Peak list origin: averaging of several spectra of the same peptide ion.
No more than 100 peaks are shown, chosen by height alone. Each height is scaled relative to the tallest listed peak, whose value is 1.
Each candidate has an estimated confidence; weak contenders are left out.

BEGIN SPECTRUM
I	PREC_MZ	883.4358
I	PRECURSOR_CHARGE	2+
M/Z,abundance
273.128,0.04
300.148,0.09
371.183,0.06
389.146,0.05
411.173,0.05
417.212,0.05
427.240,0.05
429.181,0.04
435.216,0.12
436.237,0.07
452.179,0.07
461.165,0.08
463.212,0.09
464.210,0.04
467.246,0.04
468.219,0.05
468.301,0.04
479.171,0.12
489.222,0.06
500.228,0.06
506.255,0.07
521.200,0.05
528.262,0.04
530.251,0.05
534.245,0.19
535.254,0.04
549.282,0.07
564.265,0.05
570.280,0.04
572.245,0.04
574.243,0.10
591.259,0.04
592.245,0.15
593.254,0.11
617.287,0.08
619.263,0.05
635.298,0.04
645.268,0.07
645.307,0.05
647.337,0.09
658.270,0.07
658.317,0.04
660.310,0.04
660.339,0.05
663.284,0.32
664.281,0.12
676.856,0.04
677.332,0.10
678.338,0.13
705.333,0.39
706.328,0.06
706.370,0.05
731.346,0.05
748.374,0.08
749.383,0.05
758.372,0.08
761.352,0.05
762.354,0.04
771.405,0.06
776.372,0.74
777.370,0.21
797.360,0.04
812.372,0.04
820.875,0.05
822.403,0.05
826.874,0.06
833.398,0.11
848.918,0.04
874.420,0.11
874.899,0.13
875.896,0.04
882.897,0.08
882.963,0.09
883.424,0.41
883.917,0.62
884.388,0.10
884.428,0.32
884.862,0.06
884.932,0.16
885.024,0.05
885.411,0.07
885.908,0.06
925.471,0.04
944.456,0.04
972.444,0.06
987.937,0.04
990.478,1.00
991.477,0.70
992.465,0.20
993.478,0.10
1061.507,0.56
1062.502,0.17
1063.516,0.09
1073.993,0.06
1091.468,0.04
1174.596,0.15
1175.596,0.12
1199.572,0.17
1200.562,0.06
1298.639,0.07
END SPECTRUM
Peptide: LEGYELAPASWSEVSK [99%]
Formula: C80H120N18O27 | Explained intensity: 68% | Backbone bonds with an ion: 8 of 15 | Order not shown by the fragments: E2-G3, P8-A9, S10-W11, S12-K16
Matched peaks:
300.148,b3
435.216,a4
463.212,b4
464.210,b4 iso1
479.171,int(EGYE)
549.282,y5
564.265,a5
574.243,b5-H2O
592.245,b5
593.254,b5 iso1
658.270,int(PASWSE)
677.332,a6
705.333,b6
706.328,b6 iso1
748.374,a7
749.383,a7 iso1
758.372,b7-H2O
776.372,b7
777.370,b7 iso1
822.403,y7
826.874,y15 2+
874.420,precursor-H2O 2+
874.899,precursor-NH3 2+
883.424,precursor 2+
883.917,precursor 2+ iso1
884.428,precursor 2+ iso2
884.932,precursor 2+ iso3
944.456,b9
972.444,y9-H2O
990.478,y9
991.477,y9 iso1
992.465,y9 iso2
993.478,y9 iso3
1061.507,y10
1062.502,y10 iso1
1063.516,y10 iso2
1174.596,y11
1175.596,y11 iso1
1199.572,b11-H2O
1200.562,b11-H2O iso1

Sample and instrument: In terms of species, the sample is from Zea mays. Peptides were fragmented with CID.